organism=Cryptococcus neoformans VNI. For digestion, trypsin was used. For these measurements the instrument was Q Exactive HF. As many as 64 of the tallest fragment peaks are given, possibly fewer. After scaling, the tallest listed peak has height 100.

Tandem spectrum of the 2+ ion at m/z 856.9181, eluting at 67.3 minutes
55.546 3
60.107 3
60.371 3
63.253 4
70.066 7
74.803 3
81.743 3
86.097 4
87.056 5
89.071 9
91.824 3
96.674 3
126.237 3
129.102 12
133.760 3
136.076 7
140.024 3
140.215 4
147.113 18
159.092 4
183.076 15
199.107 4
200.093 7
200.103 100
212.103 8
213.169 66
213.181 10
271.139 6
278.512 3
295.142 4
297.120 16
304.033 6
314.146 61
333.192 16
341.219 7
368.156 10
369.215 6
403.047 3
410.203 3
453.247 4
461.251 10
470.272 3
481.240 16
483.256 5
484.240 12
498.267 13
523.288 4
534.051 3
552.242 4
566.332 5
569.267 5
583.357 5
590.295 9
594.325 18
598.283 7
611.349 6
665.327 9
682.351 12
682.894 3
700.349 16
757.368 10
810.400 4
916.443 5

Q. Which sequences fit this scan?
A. AQNPTGIDPTQEQWK, 99%

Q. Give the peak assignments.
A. [(200.10, "b2"), (314.15, "b3"), (147.11, "y1"), (700.35, "y12(2+)"), (297.12, "b3-NH3"), (333.19, "y2"), (183.08, "b2-NH3"), (484.24, "int(PTGID)"), (682.35, "b7"), (129.10, "y1-H2O"), (461.25, "y3"), (757.37, "y13(2+)"), (665.33, "b7-NH3"), (590.30, "y4"), (212.10, "int(NP)"), (70.07, "imm. P"), (369.22, "int(PTGI)"), (569.27, "b6"), (87.06, "imm. N"), (199.11, "int(PT)"), (552.24, "b6-NH3"), (159.09, "imm. W"), (86.10, "imm. L/I")]

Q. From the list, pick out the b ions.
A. b2, b3, b6 and b7.